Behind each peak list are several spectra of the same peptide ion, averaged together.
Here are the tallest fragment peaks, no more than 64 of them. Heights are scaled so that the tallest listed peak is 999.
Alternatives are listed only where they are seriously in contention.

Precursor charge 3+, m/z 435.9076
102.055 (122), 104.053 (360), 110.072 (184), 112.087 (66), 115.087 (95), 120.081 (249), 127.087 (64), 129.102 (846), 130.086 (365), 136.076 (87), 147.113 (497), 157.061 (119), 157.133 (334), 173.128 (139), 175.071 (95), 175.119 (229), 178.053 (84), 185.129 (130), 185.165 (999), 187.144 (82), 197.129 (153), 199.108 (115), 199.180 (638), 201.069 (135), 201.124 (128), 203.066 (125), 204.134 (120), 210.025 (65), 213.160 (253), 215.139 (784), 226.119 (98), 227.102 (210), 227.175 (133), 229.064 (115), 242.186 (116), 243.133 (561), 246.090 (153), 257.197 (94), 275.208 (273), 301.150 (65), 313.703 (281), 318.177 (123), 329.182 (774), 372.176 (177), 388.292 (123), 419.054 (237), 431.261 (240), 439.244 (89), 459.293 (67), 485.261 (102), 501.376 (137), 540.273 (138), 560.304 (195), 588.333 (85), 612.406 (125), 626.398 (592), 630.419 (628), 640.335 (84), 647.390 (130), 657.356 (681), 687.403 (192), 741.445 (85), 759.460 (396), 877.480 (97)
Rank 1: LLSDTEC(+57.02)LVKK
Est. probability: 0.99
PTMs: carbamidomethylation on C7; Elemental formula: C56H100N14O19S; Share of listed intensity explained: 22%; Bonds covered: 5 of 10; Source protein: Phosphoribosylaminoimidazole-succinocarboxamide synthase (purC, P0A7D7); Residues: 73-83; Species: Escherichia coli
Ions assigned:
102.055 122 immonium E
104.053 360 none
110.072 184 none
112.087 66 none
115.087 95 none
120.081 249 none
127.087 64 none
129.102 846 y1-H2O
130.086 365 y1-NH3
136.076 87 none
147.113 497 y1
157.061 119 none
157.133 334 none
173.128 139 none
175.071 95 none
175.119 229 none
178.053 84 none
185.129 130 none
185.165 999 none
187.144 82 none
197.129 153 none
199.108 115 none
199.180 638 a2
201.069 135 none
201.124 128 none
203.066 125 none
204.134 120 none
210.025 65 none
213.160 253 none
215.139 784 none
226.119 98 none
227.102 210 none
227.175 133 b2
229.064 115 none
242.186 116 none
243.133 561 none
246.090 153 none
257.197 94 y2-H2O
275.208 273 y2
301.150 65 none
313.703 281 none
318.177 123 none
329.182 774 none
372.176 177 none
388.292 123 none
419.054 237 none
431.261 240 none
439.244 89 y7++
459.293 67 none
485.261 102 none
501.376 137 none
540.273 138 y9++
560.304 195 none
588.333 85 none
612.406 125 none
626.398 592 none
630.419 628 none
640.335 84 none
647.390 130 y5
657.356 681 none
687.403 192 none
741.445 85 none
759.460 396 none
877.480 97 y7

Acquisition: Source organism: Escherichia coli. Fragmentation was carried out by HCD.